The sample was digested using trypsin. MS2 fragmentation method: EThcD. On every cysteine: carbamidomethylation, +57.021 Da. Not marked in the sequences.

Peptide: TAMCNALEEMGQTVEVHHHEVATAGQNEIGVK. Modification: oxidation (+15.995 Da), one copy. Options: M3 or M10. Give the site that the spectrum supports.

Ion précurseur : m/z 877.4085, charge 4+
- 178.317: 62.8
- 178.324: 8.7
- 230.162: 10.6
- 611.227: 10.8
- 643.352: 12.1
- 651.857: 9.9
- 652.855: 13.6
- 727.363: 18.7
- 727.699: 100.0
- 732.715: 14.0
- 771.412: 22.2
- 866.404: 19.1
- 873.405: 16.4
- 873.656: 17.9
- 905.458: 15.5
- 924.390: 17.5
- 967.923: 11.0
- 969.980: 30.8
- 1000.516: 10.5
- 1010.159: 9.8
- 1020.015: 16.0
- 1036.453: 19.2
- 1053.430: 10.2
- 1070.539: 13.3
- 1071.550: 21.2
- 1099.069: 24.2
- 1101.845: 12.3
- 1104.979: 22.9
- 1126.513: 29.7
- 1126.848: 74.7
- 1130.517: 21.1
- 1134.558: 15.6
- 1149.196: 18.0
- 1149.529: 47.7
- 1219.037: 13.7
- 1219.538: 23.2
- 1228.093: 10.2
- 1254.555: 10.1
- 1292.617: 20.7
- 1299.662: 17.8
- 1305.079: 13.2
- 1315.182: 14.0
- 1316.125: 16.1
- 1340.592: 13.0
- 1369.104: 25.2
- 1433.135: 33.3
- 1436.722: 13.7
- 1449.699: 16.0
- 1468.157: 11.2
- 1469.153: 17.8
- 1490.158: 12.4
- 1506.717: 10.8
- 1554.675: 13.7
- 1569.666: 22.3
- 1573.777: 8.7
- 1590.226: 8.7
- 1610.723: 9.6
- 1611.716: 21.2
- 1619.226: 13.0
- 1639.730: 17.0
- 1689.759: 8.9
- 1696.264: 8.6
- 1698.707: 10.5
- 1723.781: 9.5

M3 fits c5 at 611.227, c8 at 924.390 and z24^2+ at 1292.617; the alternative, M10, fails to. Modified at M3: TAM(+15.99)CNALEEMGQTVEVHHHEVATAGQNEIGVK.

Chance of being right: 0.99
Peak assignments: 230.16 z2 | 643.35 z6 | 771.41 z7 | 1000.52 z10 | 1071.55 z11 | 1299.66 z13 | 1436.72 z14 | 1573.78 z15 | 905.46 z17^2+ | 969.98 z18^2+ | 1228.09 z23^2+ | 1292.62 z24^2+ | 1130.52 z31^3+ | 611.23 c5 | 924.39 c8 | 1053.43 c9 | 1569.67 c14 | 1698.71 c15 | 967.92 c17^2+ | 1036.45 c18^2+ | 1104.98 c19^2+ | 1219.04 c21^2+ | 1254.56 c22^2+ | 1305.08 c23^2+ | 1340.59 c24^2+ | 1369.10 c25^2+ | 1433.14 c26^2+ | 1490.16 c27^2+ | 1554.68 c28^2+ | 1639.73 c30^2+ | 1126.51 c31^3+ | 1070.54 y11-NH3 | 1126.85 c31^3+ M+1 | 1219.54 c21^2+ M+1